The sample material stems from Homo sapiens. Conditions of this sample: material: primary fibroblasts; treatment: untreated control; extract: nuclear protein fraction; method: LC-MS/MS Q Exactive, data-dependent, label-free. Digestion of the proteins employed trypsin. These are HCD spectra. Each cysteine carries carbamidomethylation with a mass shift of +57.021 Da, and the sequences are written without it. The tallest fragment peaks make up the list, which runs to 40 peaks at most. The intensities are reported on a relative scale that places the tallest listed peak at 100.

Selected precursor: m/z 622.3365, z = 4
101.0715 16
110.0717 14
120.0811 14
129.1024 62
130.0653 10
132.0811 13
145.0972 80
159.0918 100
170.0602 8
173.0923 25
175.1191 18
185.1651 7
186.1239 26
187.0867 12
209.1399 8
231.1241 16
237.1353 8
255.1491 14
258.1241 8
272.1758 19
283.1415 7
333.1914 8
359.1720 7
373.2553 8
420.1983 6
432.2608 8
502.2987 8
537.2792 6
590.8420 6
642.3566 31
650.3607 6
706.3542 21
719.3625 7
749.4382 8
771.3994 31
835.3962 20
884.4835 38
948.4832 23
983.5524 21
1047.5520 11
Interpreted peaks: 175.1191 [y1] | 373.2553 [y3] | 502.2987 [y4] | 706.3542 [y6] | 835.3962 [y7] | 948.4832 [y8] | 1047.5520 [y9] | 173.0923 [b2] | 359.1720 [b3] | 642.3566 [y6-CH4SO] | 771.3994 [y7-CH4SO] | 884.4835 [y8-CH4SO] | 983.5524 [y9-CH4SO] | 145.0972 [a2] | 186.1239 [int(GK)] | 209.1399 [int(HV-CO)] | 237.1353 [int(HV)] | 258.1241 [int(AW)] | 333.1914 [int(FGK)] | 432.2608 [int(VFGK)] | 110.0717 [Imm-H] | 120.0811 [Imm-F] | 159.0918 [Imm-W]
Putative peptide: TAWLDGKHVVFGKVLEGM(ox)EVVR (prob. 90%)
Chemical formula: C113H180N30O31S
Monoisotopic mass: 2485.3152 Da
Precursor mass error: +0.7 ppm
Explained intensity: 71%
Organism: Homo sapiens
Neutral mass: 2485.317 Da
Order taken from the database: T1-A2, L4-K13, G17-M18